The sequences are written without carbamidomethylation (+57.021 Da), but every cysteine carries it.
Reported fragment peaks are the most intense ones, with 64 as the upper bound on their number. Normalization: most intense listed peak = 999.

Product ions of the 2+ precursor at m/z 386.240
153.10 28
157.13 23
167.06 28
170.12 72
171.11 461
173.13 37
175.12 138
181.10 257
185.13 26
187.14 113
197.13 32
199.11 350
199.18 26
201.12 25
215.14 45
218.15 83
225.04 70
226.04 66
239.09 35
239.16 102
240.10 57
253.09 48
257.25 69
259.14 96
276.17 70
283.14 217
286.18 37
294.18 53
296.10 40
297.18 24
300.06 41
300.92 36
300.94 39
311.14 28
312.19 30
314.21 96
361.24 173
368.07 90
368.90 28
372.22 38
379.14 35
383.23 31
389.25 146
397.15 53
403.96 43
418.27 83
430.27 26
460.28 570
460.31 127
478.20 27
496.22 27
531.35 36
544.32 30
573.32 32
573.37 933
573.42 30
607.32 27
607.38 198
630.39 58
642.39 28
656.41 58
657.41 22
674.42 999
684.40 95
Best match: PTIAITR
Confidence: 99%
Formula: C34H62N10O10
Calculated mass: 770.4650 Da
Peak labels:
157.13	int(IA-28)
171.11	a(2)
175.12	y(1)
181.10	b(2)-18
185.13	int(IA)
187.14	int(TI-28)
197.13	int(TI-18)
199.11	b(2)
215.14	int(TI)
259.14	y(2)-17
276.17	y(2)
286.18	int(TIA)
294.18	b(3)-18
312.19	b(3)
372.22	y(3)-17
383.23	b(4)
389.25	y(3)
460.28	y(4)
573.37	y(5)
656.41	y(6)-18
674.42	y(6)

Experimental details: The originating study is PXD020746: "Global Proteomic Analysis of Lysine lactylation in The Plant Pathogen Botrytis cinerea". Conditions of this sample: organism: Botrytis cinerea; strain: B05.10; material: mycelium; genotype: wild type; medium: YEPD; extract: anti-lactyllysine enriched tryptic peptides. Proteins were cut into peptides with trypsin. Run on Q Exactive HF, fragmented with HCD.